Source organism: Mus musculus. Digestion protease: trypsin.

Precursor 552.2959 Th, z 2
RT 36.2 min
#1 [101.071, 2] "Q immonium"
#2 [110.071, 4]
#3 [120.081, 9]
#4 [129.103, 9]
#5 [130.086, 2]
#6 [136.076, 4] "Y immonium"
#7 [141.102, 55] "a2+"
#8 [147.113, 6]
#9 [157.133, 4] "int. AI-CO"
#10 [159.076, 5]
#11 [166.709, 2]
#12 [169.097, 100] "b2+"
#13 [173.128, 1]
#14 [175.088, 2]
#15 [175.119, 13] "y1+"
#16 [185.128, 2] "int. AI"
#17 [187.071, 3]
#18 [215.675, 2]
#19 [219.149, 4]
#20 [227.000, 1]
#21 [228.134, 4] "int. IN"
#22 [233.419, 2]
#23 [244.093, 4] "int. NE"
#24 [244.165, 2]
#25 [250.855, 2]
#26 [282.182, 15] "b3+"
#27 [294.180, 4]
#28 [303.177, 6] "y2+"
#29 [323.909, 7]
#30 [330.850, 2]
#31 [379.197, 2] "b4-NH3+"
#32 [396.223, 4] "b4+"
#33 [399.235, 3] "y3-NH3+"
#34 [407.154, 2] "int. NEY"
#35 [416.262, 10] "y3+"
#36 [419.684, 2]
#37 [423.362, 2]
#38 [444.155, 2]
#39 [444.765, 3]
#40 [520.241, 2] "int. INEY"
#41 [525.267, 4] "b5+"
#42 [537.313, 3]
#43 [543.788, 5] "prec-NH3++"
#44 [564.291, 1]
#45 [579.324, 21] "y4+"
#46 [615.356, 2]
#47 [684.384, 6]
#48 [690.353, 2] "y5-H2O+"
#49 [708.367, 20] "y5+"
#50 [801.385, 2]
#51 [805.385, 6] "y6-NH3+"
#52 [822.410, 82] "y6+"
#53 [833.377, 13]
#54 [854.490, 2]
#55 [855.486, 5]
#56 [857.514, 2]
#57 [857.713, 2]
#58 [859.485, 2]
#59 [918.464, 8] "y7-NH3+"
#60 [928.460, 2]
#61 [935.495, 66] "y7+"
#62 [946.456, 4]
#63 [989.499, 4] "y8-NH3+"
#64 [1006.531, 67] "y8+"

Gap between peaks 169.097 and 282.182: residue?
The two peaks differ by 113.085; this matches leucine or isoleucine (L/I), residue mass 113.084.

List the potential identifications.
PAINEYLQR (confidence 0.99)

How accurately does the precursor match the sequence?
Referenced to the computed m/z of 552.2958, the error is +0.1 ppm.

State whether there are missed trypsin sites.
The peptide contains none.

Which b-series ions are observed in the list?
b2, b3, b4 and b5.

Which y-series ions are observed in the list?
y1, y2, y3, y4, y5, y6, y7 and y8.